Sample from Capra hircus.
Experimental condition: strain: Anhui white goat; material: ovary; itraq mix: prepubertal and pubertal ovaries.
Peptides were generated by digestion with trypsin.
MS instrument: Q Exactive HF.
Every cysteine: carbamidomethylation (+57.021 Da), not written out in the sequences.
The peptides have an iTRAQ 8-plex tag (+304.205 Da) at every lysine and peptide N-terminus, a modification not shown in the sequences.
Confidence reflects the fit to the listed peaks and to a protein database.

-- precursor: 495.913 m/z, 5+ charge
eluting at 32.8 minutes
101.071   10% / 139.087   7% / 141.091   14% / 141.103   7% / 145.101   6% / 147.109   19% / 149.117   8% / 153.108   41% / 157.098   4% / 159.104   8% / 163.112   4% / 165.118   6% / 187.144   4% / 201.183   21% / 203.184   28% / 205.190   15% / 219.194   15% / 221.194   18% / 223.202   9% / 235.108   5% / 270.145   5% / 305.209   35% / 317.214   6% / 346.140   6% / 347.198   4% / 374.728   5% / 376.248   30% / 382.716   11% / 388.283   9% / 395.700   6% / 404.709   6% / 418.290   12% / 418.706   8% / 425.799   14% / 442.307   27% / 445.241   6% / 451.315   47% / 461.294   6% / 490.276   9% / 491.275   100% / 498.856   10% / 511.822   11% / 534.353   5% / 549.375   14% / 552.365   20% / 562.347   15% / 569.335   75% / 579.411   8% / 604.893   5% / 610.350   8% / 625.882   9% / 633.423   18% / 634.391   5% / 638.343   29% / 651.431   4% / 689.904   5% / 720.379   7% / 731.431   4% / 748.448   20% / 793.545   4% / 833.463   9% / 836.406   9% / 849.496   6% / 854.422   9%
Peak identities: 451.315 is y1, 442.307 is y2^2+, 498.856 is y3^2+, 549.375 is y4^2+, 418.290 is b1, 425.799 is b2^2+, 511.822 is b4^2+, 569.335 is b5^2+, 625.882 is b6^2+, 689.904 is b7^2+, 604.893 is y5-NH3^2+, 731.431 is b8-H2O^2+, 720.379 is internal KGDD, 101.071 is imm. Q, 305.209 is cleaved tag
Candidate: LKGDDLQTIKK
Confidence: almost certain, 99%
Molecular formula: C83[13C]28H195N27[15N]4O30
Matched intensity: 31%
Bonds covered: 9 of 10
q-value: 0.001
Precursor neutral mass: 2474.529 Da